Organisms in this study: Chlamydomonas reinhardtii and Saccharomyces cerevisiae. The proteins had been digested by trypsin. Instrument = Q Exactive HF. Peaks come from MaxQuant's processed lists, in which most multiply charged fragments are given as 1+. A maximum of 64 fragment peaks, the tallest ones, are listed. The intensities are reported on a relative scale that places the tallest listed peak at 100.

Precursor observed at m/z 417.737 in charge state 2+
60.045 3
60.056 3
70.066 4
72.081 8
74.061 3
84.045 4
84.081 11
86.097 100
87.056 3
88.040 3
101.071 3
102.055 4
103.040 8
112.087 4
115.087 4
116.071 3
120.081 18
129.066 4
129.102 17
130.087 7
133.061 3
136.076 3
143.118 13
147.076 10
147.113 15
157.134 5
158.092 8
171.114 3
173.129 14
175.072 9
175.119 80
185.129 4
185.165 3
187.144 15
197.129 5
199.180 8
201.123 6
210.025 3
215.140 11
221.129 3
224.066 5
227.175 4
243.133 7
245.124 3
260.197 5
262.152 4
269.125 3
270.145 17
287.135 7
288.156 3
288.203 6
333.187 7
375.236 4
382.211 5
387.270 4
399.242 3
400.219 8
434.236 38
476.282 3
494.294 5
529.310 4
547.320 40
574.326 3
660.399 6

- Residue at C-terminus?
  Arginine, i.e. R.

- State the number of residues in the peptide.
  It has 8 residues.

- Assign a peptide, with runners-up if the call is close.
  SSILTASR
Posterior probability: 99%

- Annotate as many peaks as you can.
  {"86.097": "immonium L/I", "175.119": "y1", "547.320": "y5", "434.236": "y4", "270.145": "b3-H2O", "187.144": "int. LT-CO", "173.129": "int. SI-CO", "215.140": "int. LT", "147.076": "a2", "175.072": "b2", "158.092": "y1-NH3", "199.180": "int. IL-CO", "333.187": "y3", "201.123": "int. SI", "660.399": "y6", "197.129": "int. LT-H2O", "529.310": "y5-H2O", "112.087": "immonium R-NH3", "227.175": "int. IL", "262.152": "y2", "288.156": "b3", "245.124": "y2-NH3", "74.061": "immonium T", "60.045": "a1"}

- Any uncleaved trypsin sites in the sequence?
  No.

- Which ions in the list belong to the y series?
  y1, y2, y3, y4, y5 and y6.

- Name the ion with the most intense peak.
  m/z 86.097 is due to immonium L/I, that is, the immonium ion of leucine or isoleucine.